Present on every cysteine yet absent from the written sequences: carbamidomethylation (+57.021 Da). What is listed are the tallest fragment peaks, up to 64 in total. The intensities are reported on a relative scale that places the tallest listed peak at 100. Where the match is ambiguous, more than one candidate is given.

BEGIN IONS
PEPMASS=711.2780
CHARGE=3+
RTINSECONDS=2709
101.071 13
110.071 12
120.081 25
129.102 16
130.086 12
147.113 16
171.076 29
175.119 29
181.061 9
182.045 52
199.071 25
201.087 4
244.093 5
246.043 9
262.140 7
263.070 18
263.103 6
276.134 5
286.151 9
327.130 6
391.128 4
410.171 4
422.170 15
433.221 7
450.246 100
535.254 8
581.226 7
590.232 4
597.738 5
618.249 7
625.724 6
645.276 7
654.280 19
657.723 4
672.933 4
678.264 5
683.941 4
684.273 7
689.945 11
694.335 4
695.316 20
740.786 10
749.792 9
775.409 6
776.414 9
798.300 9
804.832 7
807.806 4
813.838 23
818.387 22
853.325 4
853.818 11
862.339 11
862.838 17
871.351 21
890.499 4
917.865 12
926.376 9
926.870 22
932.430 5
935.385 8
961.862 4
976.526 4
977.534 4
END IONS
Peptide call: unidentified
Precursor neutral mass: 2130.812 Da

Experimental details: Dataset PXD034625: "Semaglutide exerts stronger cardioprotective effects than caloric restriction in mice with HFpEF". Taxon: Mus musculus. Conditions of this sample: material: blood plasma. Protein cleavage by trypsin. Fragmentation | HCD.